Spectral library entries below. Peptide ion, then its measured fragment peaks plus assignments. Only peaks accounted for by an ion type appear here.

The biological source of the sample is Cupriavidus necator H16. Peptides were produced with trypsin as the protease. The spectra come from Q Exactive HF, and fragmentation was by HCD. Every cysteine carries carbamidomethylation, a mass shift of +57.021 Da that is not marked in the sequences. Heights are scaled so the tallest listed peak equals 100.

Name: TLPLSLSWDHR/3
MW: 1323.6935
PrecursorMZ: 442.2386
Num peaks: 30
110.072 6 imm(H)
156.593 3 y2++
159.092 8 imm(W)
173.129 11 internal-LS-CO
175.119 13 y1
183.149 44 internal-LP-CO
187.144 100 a2
197.129 2 b2-H2O
201.124 8 internal-LS
211.144 19 internal-LP
215.139 16 b2
280.166 5 internal-PLS-H2O
288.155 2 internal-SLS
294.167 2 y2-H2O
298.176 12 internal-PLS
312.178 39 y2
350.662 4 y5++
370.862 17 y9+++
407.204 3 y6++
427.205 7 y3
450.720 10 y7++
498.295 2 internal-PLSLS
507.262 6 y8++
546.784 2 y9-H2O++
555.789 9 y9++
613.285 7 y4
700.316 21 y5
813.401 8 y6
882.422 3 y7-H2O
900.433 36 y7
Match confidence: 99%

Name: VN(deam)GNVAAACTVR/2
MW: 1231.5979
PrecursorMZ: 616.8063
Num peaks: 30
172.072 2 internal-GN
173.056 2 internal-N(deam)G
175.119 7 y1
186.124 5 internal-NV-CO
214.120 3 internal-NV
215.103 4 b2
271.140 2 internal-GNV
274.187 2 y2
287.099 19 internal-N(deam)GN
358.172 12 a4
368.157 4 b4-H2O
369.140 16 b4-NH3
375.235 2 y3
386.167 21 b4
457.241 12 a5
468.208 5 b5-NH3
485.236 4 b5
528.277 2 a6
535.266 8 y4
539.248 2 b6-NH3
556.273 2 b6
606.303 20 y5
608.298 2 prec-NH3++
677.340 45 y6
748.377 100 y7
847.446 16 y8
961.489 7 y9
1018.510 7 y10
1116.511 2 y11-NH3
1133.539 14 y11
Match confidence: 99%

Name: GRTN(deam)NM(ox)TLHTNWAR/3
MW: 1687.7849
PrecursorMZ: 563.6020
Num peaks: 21
175.119 25 y1
239.114 4 internal-HT
337.632 5 b6-NH3++
346.144 11 b6++
383.691 19 y6-H2O++
392.696 40 y6++
430.205 36 b4
516.253 8 a5
521.744 9 b9++
542.270 100 prec-CH4SO+++
544.250 10 b5
546.278 19 y4
557.598 37 prec-H2O+++
630.295 7 y10++
647.326 81 y5
784.385 77 y6
792.330 21 b7
841.415 28 b8-CH4SO
877.425 5 a8
897.466 7 y7
905.414 10 b8
Match confidence: 85%
Other candidates: GRTNN(deam)M(ox)TLHTNWAR | 10%